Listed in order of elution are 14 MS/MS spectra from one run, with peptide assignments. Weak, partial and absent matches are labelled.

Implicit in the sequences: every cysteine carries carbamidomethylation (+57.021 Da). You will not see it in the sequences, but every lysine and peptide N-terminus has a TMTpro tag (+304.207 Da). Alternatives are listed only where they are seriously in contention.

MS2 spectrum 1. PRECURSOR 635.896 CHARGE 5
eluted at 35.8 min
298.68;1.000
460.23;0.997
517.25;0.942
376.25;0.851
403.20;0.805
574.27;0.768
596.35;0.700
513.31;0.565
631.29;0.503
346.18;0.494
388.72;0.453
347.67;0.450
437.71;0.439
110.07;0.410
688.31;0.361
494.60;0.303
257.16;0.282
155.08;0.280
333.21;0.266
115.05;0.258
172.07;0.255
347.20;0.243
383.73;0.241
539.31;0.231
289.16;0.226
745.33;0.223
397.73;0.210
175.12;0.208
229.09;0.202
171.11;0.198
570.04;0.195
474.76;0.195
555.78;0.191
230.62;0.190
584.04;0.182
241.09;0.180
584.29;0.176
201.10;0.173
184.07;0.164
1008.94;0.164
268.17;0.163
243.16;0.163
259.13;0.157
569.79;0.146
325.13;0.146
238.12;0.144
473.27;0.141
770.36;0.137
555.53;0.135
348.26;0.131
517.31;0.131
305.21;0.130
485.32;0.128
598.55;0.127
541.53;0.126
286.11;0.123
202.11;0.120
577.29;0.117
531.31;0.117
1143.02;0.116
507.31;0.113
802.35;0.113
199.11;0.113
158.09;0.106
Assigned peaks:
  298.68 b3-H3PO4++
  460.23 y6
  517.25 y7
  376.25 b1
  403.20 y5
  574.27 y8
  596.35 b3-H3PO4
  513.31 b2
  631.29 y9
  346.18 y4
  347.67 b3++
  437.71 b5-H2O++
  110.07 imm. H
  688.31 y10
  257.16 b2++
  155.08 int PG
  115.05 int GG
  172.07 int GGG
  347.20 b4-H3PO4++
  289.16 y3
  745.33 y11
  397.73 b5-H3PO4++
  175.12 y1
  229.09 int GGGG
  171.11 int GI
  474.76 b7-H3PO4++
  230.62 y6++
  1008.94 y25++
  268.17 int PGI
  259.13 y7++
  348.26 a1
  305.21 intact tag
  485.32 a2
  202.11 y5++
  531.31 b8-H3PO4++
  802.35 y12
  199.11 int PT
  158.09 y1-NH3
Best candidate: AHT(+79.97)PTPGIYMGRPTHSGGGGGGGGGGGGGGGGR
Est. probability: 99%
Competing matches: none
PTMs: phosphorylation on T3
Formula: C121[13C]7H201N44[15N]2O45PS
Monoisotopic mass: 3174.4488 Da
Precursor neutral mass: 3174.444 Da

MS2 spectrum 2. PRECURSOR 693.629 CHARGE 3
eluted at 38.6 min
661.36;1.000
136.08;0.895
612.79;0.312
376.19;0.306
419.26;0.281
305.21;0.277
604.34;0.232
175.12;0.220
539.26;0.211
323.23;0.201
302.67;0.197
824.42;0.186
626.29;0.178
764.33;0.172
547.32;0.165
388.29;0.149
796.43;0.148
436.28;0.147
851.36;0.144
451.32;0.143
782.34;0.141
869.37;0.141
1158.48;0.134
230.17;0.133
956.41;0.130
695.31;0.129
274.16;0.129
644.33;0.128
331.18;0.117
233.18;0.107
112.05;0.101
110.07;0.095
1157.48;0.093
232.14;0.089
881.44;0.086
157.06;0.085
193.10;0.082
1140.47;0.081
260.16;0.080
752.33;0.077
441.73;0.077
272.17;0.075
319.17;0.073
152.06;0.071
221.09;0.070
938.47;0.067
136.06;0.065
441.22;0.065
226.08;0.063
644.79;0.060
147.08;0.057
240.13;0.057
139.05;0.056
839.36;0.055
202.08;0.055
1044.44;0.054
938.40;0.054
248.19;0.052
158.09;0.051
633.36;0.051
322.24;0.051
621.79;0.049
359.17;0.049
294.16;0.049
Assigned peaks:
  661.36 b4
  136.08 imm. Y
  376.19 y4
  419.26 b1
  305.21 intact tag
  604.34 b3
  175.12 y1
  539.26 y5
  824.42 b5
  626.29 y6
  547.32 b2
  796.43 a5
  782.34 y8-H3PO4
  869.37 y9-H3PO4
  956.41 y10-H3PO4
  695.31 y7-H3PO4
  644.33 b4-NH3
  1157.48 y13-H3PO4
  232.14 y2
  881.44 b6
  193.10 int GY-CO
  319.17 y3
  221.09 int GY
  938.47 b7
  202.08 int GGS
  158.09 y1-NH3
  633.36 a4
  359.17 y4-NH3
Best candidate: NQGGYGGSSSSS(+79.97)SYGSGR
Est. probability: 85%
Competing matches: NQGGYGGSSSS(+79.97)SSYGSGR, 5%
These differ only in where the modification sits.
PTMs: phosphorylation on S12
Formula: C74[13C]7H125N24[15N]2O36P
Monoisotopic mass: 2077.8663 Da
Precursor neutral mass: 2077.865 Da

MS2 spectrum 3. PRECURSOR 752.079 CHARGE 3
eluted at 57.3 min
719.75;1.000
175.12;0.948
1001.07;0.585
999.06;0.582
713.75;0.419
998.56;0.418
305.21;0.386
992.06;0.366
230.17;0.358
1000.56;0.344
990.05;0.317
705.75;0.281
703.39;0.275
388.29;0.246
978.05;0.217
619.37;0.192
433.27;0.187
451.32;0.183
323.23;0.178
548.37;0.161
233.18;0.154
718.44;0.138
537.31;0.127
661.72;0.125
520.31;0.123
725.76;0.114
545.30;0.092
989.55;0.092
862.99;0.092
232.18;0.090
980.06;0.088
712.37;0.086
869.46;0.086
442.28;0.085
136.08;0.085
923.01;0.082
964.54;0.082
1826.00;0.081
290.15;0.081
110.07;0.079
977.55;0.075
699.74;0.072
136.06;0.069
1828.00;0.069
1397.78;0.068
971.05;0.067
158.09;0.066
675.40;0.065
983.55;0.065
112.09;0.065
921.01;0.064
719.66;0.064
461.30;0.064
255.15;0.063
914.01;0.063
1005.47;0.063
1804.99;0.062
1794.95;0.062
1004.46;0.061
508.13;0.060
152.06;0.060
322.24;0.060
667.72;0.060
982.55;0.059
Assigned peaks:
  175.12 y1
  305.21 intact tag
  619.37 b3
  433.27 b1
  718.44 b4
  520.31 b2
  136.08 imm. Y
  290.15 y2
  158.09 y1-NH3
  112.09 imm. R-NH3
Best candidate: QSVVY(+79.97)GGKSTIRDR
Est. probability: 55%
Competing matches: QSVVYGGKS(+79.97)TIRDR, 25%; QSVVYGGKST(+79.97)IRDR, 10%
These differ only in where the modification sits.
Precursor neutral mass: 2253.215 Da

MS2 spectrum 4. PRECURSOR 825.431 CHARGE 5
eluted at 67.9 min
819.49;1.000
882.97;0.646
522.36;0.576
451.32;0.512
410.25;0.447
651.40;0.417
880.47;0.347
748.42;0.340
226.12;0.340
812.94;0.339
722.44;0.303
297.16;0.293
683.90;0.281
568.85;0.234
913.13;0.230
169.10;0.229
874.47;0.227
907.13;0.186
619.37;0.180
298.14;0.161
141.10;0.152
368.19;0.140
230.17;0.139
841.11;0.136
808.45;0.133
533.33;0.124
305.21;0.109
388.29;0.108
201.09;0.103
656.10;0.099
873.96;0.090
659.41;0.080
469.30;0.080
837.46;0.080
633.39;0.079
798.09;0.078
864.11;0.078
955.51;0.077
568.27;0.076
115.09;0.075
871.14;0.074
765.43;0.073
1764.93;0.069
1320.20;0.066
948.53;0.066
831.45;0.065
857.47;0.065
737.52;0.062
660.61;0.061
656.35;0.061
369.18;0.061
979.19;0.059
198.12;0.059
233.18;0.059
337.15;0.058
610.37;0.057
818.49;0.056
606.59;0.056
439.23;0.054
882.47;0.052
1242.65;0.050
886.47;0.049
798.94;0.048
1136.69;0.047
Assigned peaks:
  819.49 y5
  882.97 b12-H3PO4++
  522.36 y2
  451.32 y1
  410.25 y5++
  651.40 y3
  748.42 b9++
  226.12 int PQ
  812.94 b10++
  722.44 y4
  297.16 int PQA
  683.90 b8++
  568.85 b6++
  913.13 b17+++
  169.10 int PA
  619.37 b7++
  298.14 int AEP
  141.10 int PA-CO
  368.19 int PQAA
  841.11 b15+++
  533.33 b5++
  305.21 intact tag
  201.09 int AE
  659.41 int PKE
  469.30 b3++
  633.39 y3-H2O
  798.09 b14+++
  568.27 int PQAAAE
  1764.93 b12-H3PO4
  1320.20 b17-H3PO4++
  948.53 y6
  737.52 b1
  369.18 int AAEP
  198.12 int PQ-CO
  610.37 b7-H2O++
  439.23 int PQAAA
  1136.69 b6
Best candidate: KAEGAATEEEGT(+79.97)PKESEPQAAAEPAEAK
Est. probability: 95%
Competing matches: none
PTMs: phosphorylation on T12
Formula: C149[13C]28H289N36[15N]8O64P
Monoisotopic mass: 4122.1152 Da
Precursor neutral mass: 4122.119 Da

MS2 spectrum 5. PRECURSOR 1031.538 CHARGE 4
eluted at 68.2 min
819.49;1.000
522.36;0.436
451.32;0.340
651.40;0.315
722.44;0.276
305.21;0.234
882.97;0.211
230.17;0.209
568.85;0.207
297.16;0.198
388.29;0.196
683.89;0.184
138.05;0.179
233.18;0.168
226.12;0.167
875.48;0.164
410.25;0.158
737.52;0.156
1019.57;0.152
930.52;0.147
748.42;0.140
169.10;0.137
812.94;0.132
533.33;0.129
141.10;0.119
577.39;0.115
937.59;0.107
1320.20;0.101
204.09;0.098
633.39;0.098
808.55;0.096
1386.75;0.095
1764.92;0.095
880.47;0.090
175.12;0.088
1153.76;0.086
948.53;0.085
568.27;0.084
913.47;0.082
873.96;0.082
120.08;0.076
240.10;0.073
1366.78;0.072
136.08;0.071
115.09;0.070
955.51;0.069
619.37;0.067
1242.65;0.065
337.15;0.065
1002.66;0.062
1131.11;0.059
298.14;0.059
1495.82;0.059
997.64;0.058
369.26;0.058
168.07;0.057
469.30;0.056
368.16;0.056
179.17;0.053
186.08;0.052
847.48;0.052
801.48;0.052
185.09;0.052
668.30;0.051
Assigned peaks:
  819.49 y5
  522.36 y2
  451.32 y1
  651.40 y3
  722.44 y4
  305.21 intact tag
  882.97 b12-H3PO4++
  568.85 b6++
  297.16 int PQA
  683.89 b8++
  226.12 int PQ
  875.48 int PKESE
  410.25 y5++
  737.52 b1
  1019.57 y7
  930.52 y6-H2O
  748.42 b9++
  169.10 int PA
  812.94 b10++
  533.33 b5++
  141.10 int PA-CO
  937.59 b3
  1320.20 b17-H3PO4++
  633.39 y3-H2O
  808.55 b2
  1386.75 y11
  1764.92 b12-H3PO4
  948.53 y6
  568.27 int PQAAAE
  1366.78 b8
  619.37 b7++
  1131.11 y16++
  298.14 int AEP
  1495.82 b9
  369.26 b1++
  469.30 b3++
  801.48 y5-H2O
Best candidate: KAEGAATEEEGT(+79.97)PKESEPQAAAEPAEAK
Est. probability: 99%
Competing matches: none
PTMs: phosphorylation on T12
Formula: C149[13C]28H289N36[15N]8O64P
Monoisotopic mass: 4122.1152 Da
Precursor neutral mass: 4122.123 Da

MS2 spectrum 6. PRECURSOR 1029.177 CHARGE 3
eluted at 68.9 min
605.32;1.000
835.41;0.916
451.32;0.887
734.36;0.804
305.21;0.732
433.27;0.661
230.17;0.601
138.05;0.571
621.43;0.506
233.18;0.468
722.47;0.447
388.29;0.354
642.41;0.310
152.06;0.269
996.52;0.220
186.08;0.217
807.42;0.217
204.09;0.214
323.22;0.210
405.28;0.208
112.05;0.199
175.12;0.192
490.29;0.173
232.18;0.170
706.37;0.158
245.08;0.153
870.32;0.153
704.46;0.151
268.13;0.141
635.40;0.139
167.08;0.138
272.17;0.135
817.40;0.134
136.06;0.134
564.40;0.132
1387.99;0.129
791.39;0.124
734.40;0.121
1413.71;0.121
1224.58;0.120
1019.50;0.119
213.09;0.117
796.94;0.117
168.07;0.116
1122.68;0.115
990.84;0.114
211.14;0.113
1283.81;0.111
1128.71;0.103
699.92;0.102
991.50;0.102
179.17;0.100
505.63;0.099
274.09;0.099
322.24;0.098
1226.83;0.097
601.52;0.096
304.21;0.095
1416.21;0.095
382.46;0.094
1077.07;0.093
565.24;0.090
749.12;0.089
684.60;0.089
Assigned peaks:
  605.32 b3
  835.41 b5
  451.32 y1
  734.36 b4
  305.21 intact tag
  433.27 b1
  621.43 y3
  722.47 y4
  642.41 y6++
  996.52 prec-H3PO4+++
  807.42 a5
  405.28 a1
  490.29 b2
  706.37 a4
  245.08 int DE
  704.46 y4-H2O
  817.40 b5-H2O
  564.40 y2
  1019.50 b7
  1283.81 y6
  699.92 y7++
  991.50 a7
  1077.07 y15-H3PO4++
Best candidate: QGDETPST(+79.97)NNGSDDEKTGLK
Est. probability: 55%
Competing matches: QGDETPSTNNGS(+79.97)DDEKTGLK, 35%; QGDETPS(+79.97)TNNGSDDEKTGLK, 5%
These differ only in where the modification sits.
Precursor neutral mass: 3084.509 Da

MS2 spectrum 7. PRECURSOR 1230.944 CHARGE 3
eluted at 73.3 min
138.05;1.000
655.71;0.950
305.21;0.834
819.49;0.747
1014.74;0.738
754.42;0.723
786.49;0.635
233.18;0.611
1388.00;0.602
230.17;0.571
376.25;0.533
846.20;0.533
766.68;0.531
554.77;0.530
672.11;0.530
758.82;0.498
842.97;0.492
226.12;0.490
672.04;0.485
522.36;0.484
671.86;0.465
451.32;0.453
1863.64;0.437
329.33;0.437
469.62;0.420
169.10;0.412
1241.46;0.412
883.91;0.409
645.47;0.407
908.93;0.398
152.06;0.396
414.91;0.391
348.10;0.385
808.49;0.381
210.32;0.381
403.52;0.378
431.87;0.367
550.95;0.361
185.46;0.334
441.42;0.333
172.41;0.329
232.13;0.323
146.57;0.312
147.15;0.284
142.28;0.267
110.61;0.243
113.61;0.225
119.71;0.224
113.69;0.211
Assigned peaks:
  305.21 intact tag
  819.49 y5
  376.25 b1
  522.36 y2
  451.32 y1
Best candidate: AEGAAT(+79.97)EEEGTPKESEPQAAAEPAEAK
Est. probability: 55%
Competing matches: anything else, 45%
Precursor neutral mass: 3689.810 Da

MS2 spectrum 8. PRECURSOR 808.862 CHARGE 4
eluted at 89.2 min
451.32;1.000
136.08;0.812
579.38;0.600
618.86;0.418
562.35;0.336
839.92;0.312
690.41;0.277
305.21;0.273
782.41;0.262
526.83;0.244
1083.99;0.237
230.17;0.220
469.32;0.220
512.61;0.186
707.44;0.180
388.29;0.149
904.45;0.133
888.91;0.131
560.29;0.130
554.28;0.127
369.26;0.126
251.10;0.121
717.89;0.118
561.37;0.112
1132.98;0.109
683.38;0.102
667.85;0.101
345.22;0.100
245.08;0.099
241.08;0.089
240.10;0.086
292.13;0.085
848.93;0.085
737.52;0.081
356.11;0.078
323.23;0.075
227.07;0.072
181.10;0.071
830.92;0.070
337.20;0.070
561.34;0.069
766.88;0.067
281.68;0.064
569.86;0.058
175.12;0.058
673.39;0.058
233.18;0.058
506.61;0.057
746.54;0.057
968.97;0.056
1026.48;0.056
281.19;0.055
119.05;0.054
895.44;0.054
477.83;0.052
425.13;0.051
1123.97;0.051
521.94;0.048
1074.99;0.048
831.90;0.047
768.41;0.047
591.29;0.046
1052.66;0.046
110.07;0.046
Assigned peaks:
  451.32 y1
  136.08 imm. Y
  579.38 y2
  618.86 b6-H3PO4++
  562.35 y2-NH3
  690.41 y3-NH3
  305.21 intact tag
  526.83 b4++
  469.32 b3++
  707.44 y3
  888.91 b10-H3PO4++
  369.26 b1++
  561.37 y2-H2O
  1132.98 b14-H3PO4++
  683.38 b7-H3PO4++
  667.85 b6++
  245.08 int DE
  292.13 int YQ
  737.52 b1
  227.07 int DE-H2O
  561.34 b5-H3PO4++
  766.88 b8-H3PO4++
  281.68 y2-NH3++
  1052.66 b4
Best candidate: KSLDS(+79.97)DES(+79.97)EDEEDDYQQK
Est. probability: 95%
Competing matches: KSLDS(+79.97)DESEDEEDDY(+79.97)QQK, 5%
These differ only in where the modification sits.
PTMs: phosphorylation on S5 and phosphorylation on S8
Formula: C110[13C]21H207N25[15N]6O58P2
Monoisotopic mass: 3231.4203 Da
Precursor neutral mass: 3231.419 Da

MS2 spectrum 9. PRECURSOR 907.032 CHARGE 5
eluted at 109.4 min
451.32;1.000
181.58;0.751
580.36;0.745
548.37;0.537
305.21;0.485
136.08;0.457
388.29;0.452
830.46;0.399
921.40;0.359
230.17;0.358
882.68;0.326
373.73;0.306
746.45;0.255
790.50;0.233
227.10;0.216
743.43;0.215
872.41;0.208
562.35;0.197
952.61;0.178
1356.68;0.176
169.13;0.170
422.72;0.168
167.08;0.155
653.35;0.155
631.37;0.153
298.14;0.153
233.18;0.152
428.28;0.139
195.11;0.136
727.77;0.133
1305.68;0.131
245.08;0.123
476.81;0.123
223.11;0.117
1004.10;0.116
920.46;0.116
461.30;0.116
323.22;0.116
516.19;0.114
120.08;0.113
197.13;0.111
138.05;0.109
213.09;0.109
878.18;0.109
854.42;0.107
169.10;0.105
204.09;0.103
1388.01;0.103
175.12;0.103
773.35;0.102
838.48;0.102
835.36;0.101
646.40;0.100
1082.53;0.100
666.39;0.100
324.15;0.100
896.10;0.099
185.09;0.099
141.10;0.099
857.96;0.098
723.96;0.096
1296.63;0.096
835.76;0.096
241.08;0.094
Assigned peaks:
  451.32 y1
  580.36 y2
  305.21 intact tag
  136.08 imm. Y
  830.46 y4
  921.40 b13++
  373.73 b4-H3PO4++
  746.45 b4-H3PO4
  743.43 y3
  872.41 b13-H3PO4++
  562.35 y2-H2O
  422.72 b4++
  773.35 b11-H2O++
  324.15 int PPE
Best candidate: TTRT(+79.97)PEEGGYSYDISEKTTS(+79.97)PPEVSGYSYEK
Est. probability: 20%
Competing matches: TT(+79.97)RTPEEGGYSYDISEKTTS(+79.97)PPEVSGYSYEK, 5%; TTRT(+79.97)PEEGGYSYDISEKTTSPPEVS(+79.97)GYSYEK, 5%; T(+79.97)TRTPEEGGYSYDISEKTTS(+79.97)PPEVSGYSYEK, 5%; anything else, 65%
These differ only in where the modification sits.
Precursor neutral mass: 4530.124 Da

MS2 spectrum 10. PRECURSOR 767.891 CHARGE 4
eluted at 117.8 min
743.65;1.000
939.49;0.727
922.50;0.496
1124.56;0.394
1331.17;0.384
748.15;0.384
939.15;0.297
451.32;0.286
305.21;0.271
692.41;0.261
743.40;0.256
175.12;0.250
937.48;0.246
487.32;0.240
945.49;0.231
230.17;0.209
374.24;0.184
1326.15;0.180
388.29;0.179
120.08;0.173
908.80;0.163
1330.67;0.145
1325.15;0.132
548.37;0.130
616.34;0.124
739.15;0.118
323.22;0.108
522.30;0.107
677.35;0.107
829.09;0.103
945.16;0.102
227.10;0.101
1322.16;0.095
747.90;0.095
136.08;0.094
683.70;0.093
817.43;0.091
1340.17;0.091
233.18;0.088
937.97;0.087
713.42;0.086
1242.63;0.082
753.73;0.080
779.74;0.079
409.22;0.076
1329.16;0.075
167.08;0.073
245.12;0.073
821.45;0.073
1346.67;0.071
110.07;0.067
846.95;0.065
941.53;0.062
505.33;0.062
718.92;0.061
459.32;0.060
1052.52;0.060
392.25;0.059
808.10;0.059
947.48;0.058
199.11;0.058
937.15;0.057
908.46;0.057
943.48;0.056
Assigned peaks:
  922.50 y8
  1124.56 y10
  1331.17 b18++ M+1
  305.21 intact tag
  692.41 y6
  743.40 prec-H3PO4++++
  175.12 y1
  937.48 y14++
  487.32 b2-H3PO4
  120.08 imm. F
  1330.67 b18++
  522.30 y4
  677.35 y15+++
  1322.16 b18-NH3++
  713.42 b4-H3PO4
  1242.63 y19++
  409.22 y3
  245.12 y2-NH3
  821.45 y7
  941.53 b6-H3PO4
Best candidate: S(+79.97)LPELDRDKSDSDTEGLLFSR
Est. probability: 90%
Competing matches: SLPELDRDKS(+79.97)DSDTEGLLFSR, 10%
These differ only in where the modification sits.
PTMs: phosphorylation on S1
Formula: C116[13C]14H213N30[15N]4O48P
Monoisotopic mass: 3067.5360 Da
Precursor neutral mass: 3067.535 Da

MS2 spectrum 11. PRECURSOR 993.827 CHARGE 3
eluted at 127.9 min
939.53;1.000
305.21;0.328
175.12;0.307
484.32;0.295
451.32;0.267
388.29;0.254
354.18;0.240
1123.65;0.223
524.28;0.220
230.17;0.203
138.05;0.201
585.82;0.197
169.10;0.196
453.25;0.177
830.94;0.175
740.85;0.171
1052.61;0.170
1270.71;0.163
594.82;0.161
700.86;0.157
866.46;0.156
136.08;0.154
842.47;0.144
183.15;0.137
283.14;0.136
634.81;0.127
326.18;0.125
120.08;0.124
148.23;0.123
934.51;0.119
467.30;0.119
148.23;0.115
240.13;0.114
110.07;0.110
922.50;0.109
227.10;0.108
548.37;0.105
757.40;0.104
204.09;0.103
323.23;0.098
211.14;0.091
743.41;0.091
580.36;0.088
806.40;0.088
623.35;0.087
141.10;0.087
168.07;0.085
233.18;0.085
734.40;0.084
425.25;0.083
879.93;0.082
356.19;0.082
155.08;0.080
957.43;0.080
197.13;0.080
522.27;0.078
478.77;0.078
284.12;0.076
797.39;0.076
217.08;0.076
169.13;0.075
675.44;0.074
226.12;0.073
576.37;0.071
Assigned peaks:
  939.53 y9
  305.21 intact tag
  175.12 y1
  484.32 y4
  1123.65 y11
  1052.61 y10
  1270.71 y12
  842.47 y8
  634.81 b9-H3PO4++
  120.08 imm. F
  467.30 y4-NH3
  240.13 int PAA
  922.50 y9-NH3
  806.40 b12-H3PO4++
  879.93 b13-H3PO4++
Best candidate: RRGSS(+79.97)GS(+79.97)VDETLFALPAASEPVIR
Est. probability: 20%
Competing matches: RRGSSGS(+79.97)VDET(+79.97)LFALPAASEPVIR, 20%; RRGS(+79.97)SGS(+79.97)VDETLFALPAASEPVIR, 15%; RRGSS(+79.97)GSVDET(+79.97)LFALPAASEPVIR, 10%; anything else, 35%
These differ only in where the modification sits.
Precursor neutral mass: 2978.459 Da

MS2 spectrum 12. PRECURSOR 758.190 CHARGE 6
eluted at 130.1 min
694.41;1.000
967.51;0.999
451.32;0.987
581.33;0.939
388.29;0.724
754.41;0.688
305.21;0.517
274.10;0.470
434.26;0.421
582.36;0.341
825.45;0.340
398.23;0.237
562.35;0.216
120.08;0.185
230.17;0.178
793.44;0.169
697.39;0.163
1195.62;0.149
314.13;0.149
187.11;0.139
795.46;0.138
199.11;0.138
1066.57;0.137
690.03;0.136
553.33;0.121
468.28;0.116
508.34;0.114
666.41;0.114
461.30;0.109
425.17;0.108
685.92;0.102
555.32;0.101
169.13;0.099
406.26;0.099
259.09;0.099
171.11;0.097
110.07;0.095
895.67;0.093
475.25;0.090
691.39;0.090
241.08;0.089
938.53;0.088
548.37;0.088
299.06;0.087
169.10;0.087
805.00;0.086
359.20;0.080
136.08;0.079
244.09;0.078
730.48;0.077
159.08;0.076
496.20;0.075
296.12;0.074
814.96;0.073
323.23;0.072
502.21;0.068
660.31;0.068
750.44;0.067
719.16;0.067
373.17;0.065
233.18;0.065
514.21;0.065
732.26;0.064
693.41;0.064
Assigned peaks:
  694.41 b3
  967.51 b6
  451.32 y1
  581.33 b2
  754.41 y4
  305.21 intact tag
  274.10 int TGD
  434.26 b1
  582.36 y2
  825.45 y5
  562.35 int EK
  120.08 imm. F
  697.39 y3
  1195.62 b8
  314.13 int PTD
  795.46 b4
  199.11 int PT
  1066.57 b7
  553.33 a2
  666.41 a3
  685.92 y7++
  406.26 a1
  259.09 int EE
  171.11 int PT-CO
  110.07 imm. H
  691.39 int EEK
  241.08 int EE-H2O
  938.53 y6
  244.09 int EN
  159.08 int TG
  296.12 int PTD-H2O
  814.96 y9++
  750.44 y8++
  373.17 int TGDV
  514.21 int PTDAE
Best candidate: EFITGDVEPTDAES(+79.97)EWHSENEEEEKLAGDMK
Est. probability: 35%
Competing matches: EFITGDVEPTDAESEWHS(+79.97)ENEEEEKLAGDMK, 35%; EFITGDVEPT(+79.97)DAESEWHSENEEEEKLAGDMK, 25%
These differ only in where the modification sits.
Precursor neutral mass: 4543.096 Da

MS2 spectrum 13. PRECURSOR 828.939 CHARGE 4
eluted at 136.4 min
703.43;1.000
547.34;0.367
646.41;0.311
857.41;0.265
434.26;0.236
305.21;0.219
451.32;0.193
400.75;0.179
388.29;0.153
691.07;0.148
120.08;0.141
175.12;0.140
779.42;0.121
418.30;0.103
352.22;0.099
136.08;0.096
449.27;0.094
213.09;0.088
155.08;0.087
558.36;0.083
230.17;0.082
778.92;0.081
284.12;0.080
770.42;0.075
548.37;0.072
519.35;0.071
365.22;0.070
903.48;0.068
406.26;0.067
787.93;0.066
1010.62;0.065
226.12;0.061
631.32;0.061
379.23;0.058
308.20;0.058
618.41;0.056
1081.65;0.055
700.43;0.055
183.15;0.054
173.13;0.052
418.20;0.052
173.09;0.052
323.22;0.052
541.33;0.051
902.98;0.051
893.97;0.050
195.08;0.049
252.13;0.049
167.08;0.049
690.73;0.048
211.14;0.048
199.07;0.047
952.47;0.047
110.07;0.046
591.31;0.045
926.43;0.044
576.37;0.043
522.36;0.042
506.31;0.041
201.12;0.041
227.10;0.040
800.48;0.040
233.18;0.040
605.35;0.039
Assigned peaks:
  703.43 b4
  547.34 b2
  646.41 b3
  857.41 y7
  434.26 b1
  305.21 intact tag
  120.08 imm. F
  175.12 y1
  779.42 y11-H3PO4++ M+1
  155.08 int GP
  778.92 y11-H3PO4++
  519.35 a2
  365.22 int GPPL
  903.48 y13-H3PO4++ M+1
  406.26 a1
  1010.62 b7
  631.32 y5
  379.23 int PPLA
  308.20 int PPL
  618.41 a3
  1081.65 b8
  183.15 int PL-CO
  173.13 int TV-CO
  418.20 y3
  902.98 y13-H3PO4++
  252.13 int GPP
  211.14 int PL
  926.43 y8-H3PO4
  201.12 int TV
  227.10 int PE
  800.48 b5
Best candidate: ELVGPPLAETVFTPKTS(+79.97)PENVQDR
Est. probability: 85%
Competing matches: ELVGPPLAETVFT(+79.97)PKTSPENVQDR, 10%
These differ only in where the modification sits.
PTMs: phosphorylation on S17
Formula: C132[13C]14H237N32[15N]4O48P
Monoisotopic mass: 3311.7300 Da
Precursor neutral mass: 3311.727 Da

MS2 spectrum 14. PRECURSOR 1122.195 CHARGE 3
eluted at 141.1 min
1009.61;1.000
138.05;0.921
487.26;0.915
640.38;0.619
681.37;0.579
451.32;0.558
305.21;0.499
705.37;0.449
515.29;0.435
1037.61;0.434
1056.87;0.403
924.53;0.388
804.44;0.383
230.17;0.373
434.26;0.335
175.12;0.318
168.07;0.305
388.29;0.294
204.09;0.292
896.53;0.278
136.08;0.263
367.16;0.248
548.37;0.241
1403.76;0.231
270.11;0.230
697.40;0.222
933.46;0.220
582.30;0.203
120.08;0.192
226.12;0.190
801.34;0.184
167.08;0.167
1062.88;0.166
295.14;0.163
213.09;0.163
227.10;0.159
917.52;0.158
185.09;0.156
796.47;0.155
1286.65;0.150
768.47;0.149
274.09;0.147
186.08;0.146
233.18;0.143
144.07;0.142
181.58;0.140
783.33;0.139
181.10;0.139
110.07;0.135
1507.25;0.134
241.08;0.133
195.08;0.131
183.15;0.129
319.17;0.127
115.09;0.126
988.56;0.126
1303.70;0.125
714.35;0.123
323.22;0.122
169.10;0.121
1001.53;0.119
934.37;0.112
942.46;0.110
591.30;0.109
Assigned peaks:
  681.37 y7-H3PO4
  305.21 intact tag
  705.37 b4
  515.29 y5
  804.44 b5
  434.26 b1
  175.12 y1
  917.52 b6
  319.17 y3
  988.56 b7
  942.46 y19-H3PO4++
  591.30 y11-H3PO4++
Best candidate: EVGDVIALS(+79.97)DITSSGAADRSQEPS(+79.97)PVGSR
Est. probability: 50%
Competing matches: EVGDVIALSDITS(+79.97)SGAADRSQEPS(+79.97)PVGSR, 15%; EVGDVIALSDITSS(+79.97)GAADRSQEPS(+79.97)PVGSR, 15%; EVGDVIALSDIT(+79.97)SSGAADRSQEPS(+79.97)PVGSR, 10%
These differ only in where the modification sits.
Precursor neutral mass: 3363.563 Da

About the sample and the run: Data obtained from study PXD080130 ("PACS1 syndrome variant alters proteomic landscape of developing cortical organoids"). The sample was taken from Homo sapiens. Sample details: material: cortical organoids. The enzyme used for digestion was trypsin. Acquired on Orbitrap Fusion Lumos with HCD.